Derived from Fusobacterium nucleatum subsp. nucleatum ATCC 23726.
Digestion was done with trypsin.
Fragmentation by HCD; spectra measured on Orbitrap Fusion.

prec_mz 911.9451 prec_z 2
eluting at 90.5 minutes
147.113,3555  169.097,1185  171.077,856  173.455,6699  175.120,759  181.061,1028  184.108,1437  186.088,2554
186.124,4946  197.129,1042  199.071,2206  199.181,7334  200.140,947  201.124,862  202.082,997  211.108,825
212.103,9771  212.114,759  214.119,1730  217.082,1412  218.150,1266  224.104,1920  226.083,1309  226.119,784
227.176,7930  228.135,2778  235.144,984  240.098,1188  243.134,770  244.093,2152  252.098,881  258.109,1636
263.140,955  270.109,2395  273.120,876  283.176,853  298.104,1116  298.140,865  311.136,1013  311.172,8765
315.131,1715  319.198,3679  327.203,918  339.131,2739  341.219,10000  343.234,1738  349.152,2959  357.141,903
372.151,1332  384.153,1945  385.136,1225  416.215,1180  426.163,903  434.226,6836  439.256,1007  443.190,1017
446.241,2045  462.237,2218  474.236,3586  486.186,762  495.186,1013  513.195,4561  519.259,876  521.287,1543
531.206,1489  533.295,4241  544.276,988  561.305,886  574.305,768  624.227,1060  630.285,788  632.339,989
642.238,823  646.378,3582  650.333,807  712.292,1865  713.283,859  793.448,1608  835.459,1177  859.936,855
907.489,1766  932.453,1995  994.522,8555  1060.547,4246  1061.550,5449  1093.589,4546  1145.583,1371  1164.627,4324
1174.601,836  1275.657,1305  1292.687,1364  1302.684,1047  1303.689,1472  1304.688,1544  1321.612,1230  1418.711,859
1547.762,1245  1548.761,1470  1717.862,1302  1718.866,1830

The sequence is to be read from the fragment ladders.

The precursor appears at m/z 911.9451 with charge 2+; its neutral mass is 1821.876 Da.

The y series is read from the C-terminus and starts from water plus a proton (19.018):
y1 147.113: +128.095 = K
y2 218.150: +71.037 = A
y3 319.198: +101.048 = T
y4 434.226: +115.028 = D
y5 533.295: +99.069 = V
y6 646.378: +113.083 = L/I
y7 793.448: +147.070 = F
y8 907.489: +114.041 = N
y9 994.522: +87.033 = S
y10 1093.589: +99.067 = V
y11 1164.627: +71.038 = A
y12 1292.687: +128.060 = Q
MH+ - last y ion: 530.20 = an unassigned stretch

b series read N-terminus first; origin at a proton (1.007):
b2 217.082: +216.075 = perhaps D + T, or E + S (order unknown)
b? 531.206: +314.124 = perhaps Q + W (order unknown)

Result: [gap 216.075][gap 314.124]QAVSNFLVDTAK, incomplete where a mass is shown. Read L as L or I.

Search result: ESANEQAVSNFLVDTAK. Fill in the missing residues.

216.075: ES, 216.075 by calculation
314.124: ANE, 314.123 by calculation
Total: 1821.874 Da calculated, 1821.876 Da from the precursor.

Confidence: 0.99
Peak identities: y9+ at 994.52 | y4+ at 434.23 | b5-H2O+ at 513.20 | y10+ at 1093.59 | y11+ at 1164.63 | y5+ at 533.30 | y3+ at 319.20 | y6+ at 646.38 | y1+ at 147.11 | int SNF at 349.15 | b3-H2O+ at 270.11 | int SNFL at 462.24 | b2-H2O+ at 199.07 | b4-H2O+ at 384.15 | b7-H2O+ at 712.29 | y8+ at 907.49 | int ANE at 315.13 | y7+ at 793.45 | b5+ at 531.21 | b2+ at 217.08 | y12+ at 1292.69 | int NEQ at 372.15 | y12-NH3+ at 1275.66 | y2+ at 218.15 | b4-NH3+ at 385.14 | y4-H2O+ at 416.22 | int ANEQ at 443.19 | y2-H2O+ at 200.14 | int SAN at 273.12 | y2-NH3+ at 201.12 | b6-NH3+ at 642.24 | y11-NH3++ at 574.31